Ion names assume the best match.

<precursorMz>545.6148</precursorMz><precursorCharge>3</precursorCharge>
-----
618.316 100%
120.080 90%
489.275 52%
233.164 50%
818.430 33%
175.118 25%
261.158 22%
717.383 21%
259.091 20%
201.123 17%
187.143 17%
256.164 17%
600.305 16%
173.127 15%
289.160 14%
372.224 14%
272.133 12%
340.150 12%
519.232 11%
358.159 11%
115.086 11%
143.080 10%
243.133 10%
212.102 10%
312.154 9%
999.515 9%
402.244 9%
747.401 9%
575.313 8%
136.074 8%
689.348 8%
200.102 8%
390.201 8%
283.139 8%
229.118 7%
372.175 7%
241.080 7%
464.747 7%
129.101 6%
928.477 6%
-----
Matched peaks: 175.118 = y1+, 289.160 = y2+, 402.244 = y3+, 489.275 = y4+, 717.383 = y6+, 818.430 = y7+, 261.158 = b2+, 390.201 = b3+, 618.316 = b5+, 689.348 = b6+, 272.133 = y2-NH3+, 928.477 = y8-H2O+, 464.747 = y8-H2O++, 600.305 = b5-H2O+, 999.515 = b9-H2O+, 233.164 = a2+, 173.127 = int(TV-CO), 200.102 = int(AQ), 201.123 = int(TV), 229.118 = int(EV), 241.080 = int(EE-H2O), 243.133 = int(LE), 259.091 = int(EE), 340.150 = int(EEV-H2O), 358.159 = int(EEV), 372.175 = int(LEE), 120.080 = immonium F
Putative peptide: FLEEVAQTVESLNR
How sure: 0.99
Mods: none; Molecular formula: C71H115N19O25; Protein match: Putative Cell division protein DivIVA (NITMOv2_0633, A0A0K2G888); Protein's organism: Nitrospira moscoviensis; Precursor neutral mass: 1633.823 Da; Stretches of unproven order: F1-L2, E4-V5, V9-E10

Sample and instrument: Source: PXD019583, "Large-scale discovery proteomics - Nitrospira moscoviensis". The sample was prepared from Nitrospira moscoviensis. The sample: run type: fraction series; strain: M-1; genome: NZ_CP011801.1; material: cells; medium: NOB mineral salts medium with nitrite; setting: membrane bioreactor, steady state; extract: soluble protein fraction, high pH reversed-phase fractionated; fraction: high pH fraction 6. Digestion protease: trypsin. Data acquired on Q Exactive.